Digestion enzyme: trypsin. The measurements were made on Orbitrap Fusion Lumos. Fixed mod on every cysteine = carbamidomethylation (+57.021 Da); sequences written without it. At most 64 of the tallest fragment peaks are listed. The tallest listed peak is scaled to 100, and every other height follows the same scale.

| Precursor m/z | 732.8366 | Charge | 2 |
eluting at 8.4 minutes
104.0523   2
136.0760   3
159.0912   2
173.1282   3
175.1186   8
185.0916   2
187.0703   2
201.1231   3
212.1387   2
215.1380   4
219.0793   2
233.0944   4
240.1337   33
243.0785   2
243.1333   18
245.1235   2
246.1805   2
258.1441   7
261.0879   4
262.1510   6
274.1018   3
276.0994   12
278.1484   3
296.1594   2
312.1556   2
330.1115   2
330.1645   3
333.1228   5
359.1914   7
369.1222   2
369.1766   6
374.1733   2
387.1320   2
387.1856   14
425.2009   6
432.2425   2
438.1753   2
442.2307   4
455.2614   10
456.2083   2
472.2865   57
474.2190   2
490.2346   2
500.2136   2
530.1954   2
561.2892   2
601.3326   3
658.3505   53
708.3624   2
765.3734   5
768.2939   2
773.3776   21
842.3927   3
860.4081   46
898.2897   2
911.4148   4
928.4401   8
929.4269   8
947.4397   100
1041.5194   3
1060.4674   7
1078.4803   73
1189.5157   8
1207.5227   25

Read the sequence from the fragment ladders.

Precursor at m/z 732.8366 and 2+, hence neutral mass 1463.659 Da.

y series (read from the C-terminus; start 19.018, water plus a proton):
y1 175.1186: +156.1008 = R
y2 262.1510: +87.0324 = S
y4 472.2865: +210.1355 = a gap that may be L/I + P (this step gives no order)
y5 601.3326: +129.0461 = E
y6 658.3505: +57.0179 = G
y7 773.3776: +115.0271 = D
y8 860.4081: +87.0305 = S
y9 947.4397: +87.0316 = S
y10 1078.4803: +131.0406 = M
y11 1207.5227: +129.0424 = E
Gap between the last y ion and the whole peptide (MH+): 257.14 = a gap that may be E + K, or R + T (this step gives no order)

Here is the b series, read from the N-terminus and starting from a proton (1.007):
b? 258.1441: +257.1368 = a gap that may be E + K, or R + T (this step gives no order)
b? 387.1856: +129.0415 = E

The steps fix <257.1368>EMSSDGE<210.1355>SR, where a mass stands for residues that they leave open.

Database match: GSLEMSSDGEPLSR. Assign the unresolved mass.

257.1368: GSL, 257.138 by calculation
210.1355: PL, 210.137 by calculation
Peptide mass: 1463.656 Da (calculated).

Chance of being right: 99%
Identified fragments: [(104.0523, "immonium M"), (173.1282, "internal-SL-CO"), (175.1186, "y1"), (187.0703, "internal-GE"), (201.1231, "internal-SL"), (215.1380, "internal-LE-CO"), (219.0793, "internal-MS"), (233.0944, "internal-EM-CO"), (240.1337, "b3-H2O"), (243.0785, "internal-EM-H2O"), (243.1333, "internal-LE"), (245.1235, "y2-NH3"), (258.1441, "b3"), (261.0879, "internal-EM"), (262.1510, "y2"), (312.1556, "internal-SLE-H2O"), (330.1645, "internal-SLE"), (359.1914, "a4"), (369.1766, "b4-H2O"), (374.1733, "internal-LEM"), (387.1856, "b4"), (455.2614, "y4-NH3"), (472.2865, "y4"), (474.2190, "y9^2"), (500.2136, "b5-H2O"), (601.3326, "y5"), (658.3505, "y6"), (773.3776, "y7"), (842.3927, "y8-H2O"), (860.4081, "y8"), (929.4269, "y9-H2O"), (947.4397, "y9"), (1060.4674, "y10-H2O"), (1078.4803, "y10"), (1189.5157, "y11-H2O"), (1207.5227, "y11")]